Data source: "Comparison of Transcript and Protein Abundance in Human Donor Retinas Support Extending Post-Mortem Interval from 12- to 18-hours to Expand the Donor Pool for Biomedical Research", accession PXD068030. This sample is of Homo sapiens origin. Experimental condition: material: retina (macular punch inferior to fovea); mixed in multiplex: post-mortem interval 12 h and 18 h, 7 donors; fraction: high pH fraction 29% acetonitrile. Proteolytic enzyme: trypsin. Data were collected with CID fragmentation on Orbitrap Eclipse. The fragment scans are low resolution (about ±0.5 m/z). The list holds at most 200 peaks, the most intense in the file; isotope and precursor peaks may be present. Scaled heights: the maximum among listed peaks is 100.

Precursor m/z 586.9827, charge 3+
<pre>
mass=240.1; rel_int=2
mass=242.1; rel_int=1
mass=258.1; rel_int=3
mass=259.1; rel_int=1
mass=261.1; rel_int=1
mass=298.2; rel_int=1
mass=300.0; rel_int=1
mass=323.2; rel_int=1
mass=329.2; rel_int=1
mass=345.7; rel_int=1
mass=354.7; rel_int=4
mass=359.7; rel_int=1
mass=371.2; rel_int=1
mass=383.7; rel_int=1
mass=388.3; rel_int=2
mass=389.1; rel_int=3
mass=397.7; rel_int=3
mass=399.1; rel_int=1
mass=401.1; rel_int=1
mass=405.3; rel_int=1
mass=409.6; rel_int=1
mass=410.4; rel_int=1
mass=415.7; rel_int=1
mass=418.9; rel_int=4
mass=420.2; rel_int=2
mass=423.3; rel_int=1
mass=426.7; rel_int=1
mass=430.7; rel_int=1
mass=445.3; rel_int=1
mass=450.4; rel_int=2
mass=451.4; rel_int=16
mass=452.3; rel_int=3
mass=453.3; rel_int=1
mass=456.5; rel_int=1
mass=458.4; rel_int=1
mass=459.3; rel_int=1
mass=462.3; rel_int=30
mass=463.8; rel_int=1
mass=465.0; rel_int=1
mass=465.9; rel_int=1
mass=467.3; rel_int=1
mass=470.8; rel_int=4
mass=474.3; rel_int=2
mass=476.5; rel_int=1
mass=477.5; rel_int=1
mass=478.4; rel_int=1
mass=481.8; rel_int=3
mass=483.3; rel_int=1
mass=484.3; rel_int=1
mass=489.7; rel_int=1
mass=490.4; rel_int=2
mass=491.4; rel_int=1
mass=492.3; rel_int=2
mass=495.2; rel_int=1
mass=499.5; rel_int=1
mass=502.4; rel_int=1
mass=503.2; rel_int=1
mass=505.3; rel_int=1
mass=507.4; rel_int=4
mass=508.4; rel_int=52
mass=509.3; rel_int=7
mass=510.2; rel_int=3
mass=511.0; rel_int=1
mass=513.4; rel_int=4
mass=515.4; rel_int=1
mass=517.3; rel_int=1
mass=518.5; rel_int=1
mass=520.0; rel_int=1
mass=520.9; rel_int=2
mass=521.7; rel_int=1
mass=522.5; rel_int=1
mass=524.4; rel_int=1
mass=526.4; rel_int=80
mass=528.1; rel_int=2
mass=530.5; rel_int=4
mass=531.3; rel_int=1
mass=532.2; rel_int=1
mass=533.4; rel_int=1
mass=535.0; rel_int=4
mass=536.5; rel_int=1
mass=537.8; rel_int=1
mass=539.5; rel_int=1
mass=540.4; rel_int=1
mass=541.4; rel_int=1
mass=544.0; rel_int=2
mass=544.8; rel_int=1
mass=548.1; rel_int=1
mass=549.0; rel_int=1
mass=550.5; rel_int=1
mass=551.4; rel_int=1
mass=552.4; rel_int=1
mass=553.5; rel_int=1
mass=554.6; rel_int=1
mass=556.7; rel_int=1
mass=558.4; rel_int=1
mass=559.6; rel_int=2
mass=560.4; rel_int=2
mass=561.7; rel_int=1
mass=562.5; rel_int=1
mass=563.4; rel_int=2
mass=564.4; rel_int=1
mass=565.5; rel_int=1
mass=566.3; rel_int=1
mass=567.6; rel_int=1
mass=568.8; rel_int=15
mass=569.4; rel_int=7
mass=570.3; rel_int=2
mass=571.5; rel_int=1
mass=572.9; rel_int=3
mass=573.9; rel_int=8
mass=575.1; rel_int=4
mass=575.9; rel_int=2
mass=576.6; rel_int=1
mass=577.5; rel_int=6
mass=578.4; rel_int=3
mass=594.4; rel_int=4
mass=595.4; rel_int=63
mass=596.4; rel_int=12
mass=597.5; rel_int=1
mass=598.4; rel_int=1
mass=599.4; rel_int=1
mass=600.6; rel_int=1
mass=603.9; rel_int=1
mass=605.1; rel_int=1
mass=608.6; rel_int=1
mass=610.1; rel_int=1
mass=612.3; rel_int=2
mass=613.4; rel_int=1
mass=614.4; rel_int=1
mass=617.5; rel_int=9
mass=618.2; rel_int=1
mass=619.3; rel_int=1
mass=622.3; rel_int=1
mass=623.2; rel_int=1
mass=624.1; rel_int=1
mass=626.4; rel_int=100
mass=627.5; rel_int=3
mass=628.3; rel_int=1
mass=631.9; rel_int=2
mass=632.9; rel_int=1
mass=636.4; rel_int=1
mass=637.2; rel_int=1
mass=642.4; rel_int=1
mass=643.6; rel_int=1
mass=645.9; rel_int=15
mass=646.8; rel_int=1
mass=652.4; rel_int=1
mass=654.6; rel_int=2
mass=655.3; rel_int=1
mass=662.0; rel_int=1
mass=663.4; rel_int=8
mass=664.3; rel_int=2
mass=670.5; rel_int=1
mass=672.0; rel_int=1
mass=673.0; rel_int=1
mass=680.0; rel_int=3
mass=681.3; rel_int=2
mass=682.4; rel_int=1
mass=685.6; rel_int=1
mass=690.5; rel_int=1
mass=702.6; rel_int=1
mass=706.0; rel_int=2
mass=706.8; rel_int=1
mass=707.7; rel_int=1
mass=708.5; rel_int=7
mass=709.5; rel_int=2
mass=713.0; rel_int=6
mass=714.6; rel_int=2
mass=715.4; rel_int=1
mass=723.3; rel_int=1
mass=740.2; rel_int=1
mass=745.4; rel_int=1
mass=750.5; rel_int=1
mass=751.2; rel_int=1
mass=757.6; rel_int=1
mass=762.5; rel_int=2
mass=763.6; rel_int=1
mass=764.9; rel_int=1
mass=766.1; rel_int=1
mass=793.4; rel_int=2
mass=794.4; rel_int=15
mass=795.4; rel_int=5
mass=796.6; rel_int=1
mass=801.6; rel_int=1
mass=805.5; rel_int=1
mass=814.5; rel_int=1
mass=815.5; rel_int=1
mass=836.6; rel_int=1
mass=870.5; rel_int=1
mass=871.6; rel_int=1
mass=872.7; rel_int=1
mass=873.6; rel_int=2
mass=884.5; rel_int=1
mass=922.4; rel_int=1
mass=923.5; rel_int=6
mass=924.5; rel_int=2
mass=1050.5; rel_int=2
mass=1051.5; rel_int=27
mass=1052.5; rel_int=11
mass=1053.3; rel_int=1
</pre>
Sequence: (tmtpro)-N(deam)GWMEQISGK(tmtpro)
Confidence: confident
Calculated mass: 1757.9268 Da | Precursor error: -0.3 ppm | Share of listed intensity explained: 67% | Species: Homo sapiens | Measured neutral mass: 1757.926 Da | Order not shown by the fragments: N1-W3
Ion assignments: 354.7 (y4²⁺) | 418.9 (y5²⁺) | 451.4 (y1) | 452.3 (y1+i) | 462.3 (b5²⁺) | 508.4 (y2) | 509.3 (y2+i) | 526.4 (b6²⁺) | 595.4 (y3) | 596.4 (y3+i) | 617.5 (b8-H2O²⁺) | 626.4 (b8²⁺) | 645.9 (b9-H2O²⁺) | 663.4 (b3) | 664.3 (b3+i) | 708.5 (y4) | 709.5 (y4+i) | 794.4 (b4) | 795.4 (b4+i) | 923.5 (b5) | 924.5 (b5+i) | 1051.5 (b6) | 1052.5 (b6+i)